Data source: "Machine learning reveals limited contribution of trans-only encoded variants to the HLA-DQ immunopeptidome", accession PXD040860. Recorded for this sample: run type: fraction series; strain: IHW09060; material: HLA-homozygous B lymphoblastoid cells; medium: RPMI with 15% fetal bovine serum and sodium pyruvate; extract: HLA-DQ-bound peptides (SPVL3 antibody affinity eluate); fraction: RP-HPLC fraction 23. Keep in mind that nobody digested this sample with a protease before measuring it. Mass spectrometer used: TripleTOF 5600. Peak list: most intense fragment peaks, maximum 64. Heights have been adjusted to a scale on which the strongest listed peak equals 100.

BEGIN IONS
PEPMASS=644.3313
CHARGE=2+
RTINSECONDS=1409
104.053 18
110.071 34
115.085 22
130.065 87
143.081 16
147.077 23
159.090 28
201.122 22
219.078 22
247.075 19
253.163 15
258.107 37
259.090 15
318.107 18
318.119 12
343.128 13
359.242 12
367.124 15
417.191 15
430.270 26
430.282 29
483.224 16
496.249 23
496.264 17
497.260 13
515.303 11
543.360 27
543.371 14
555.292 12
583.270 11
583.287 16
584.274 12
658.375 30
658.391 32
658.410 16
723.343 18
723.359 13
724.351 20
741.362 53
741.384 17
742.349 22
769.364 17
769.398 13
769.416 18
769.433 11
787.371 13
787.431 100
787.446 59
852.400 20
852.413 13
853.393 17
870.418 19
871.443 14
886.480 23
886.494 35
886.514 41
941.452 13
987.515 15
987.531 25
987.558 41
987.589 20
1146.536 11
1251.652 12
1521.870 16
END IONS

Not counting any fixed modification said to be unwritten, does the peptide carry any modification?
Nope.

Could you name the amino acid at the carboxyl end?
Residue: leucine or isoleucine (L/I).

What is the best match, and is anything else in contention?
- GNETVEDIAARL - 99%

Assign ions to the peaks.
- y3, 359.242
- y4, 430.282
- b5-H2O, 483.224
- y5, 543.360
- y6, 658.391
- y7-H2O, 769.416
- y7, 787.431
- y8, 886.494
- y9, 987.558

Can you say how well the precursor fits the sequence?
Against the calculated m/z of 644.3306, the error is +1.1 ppm.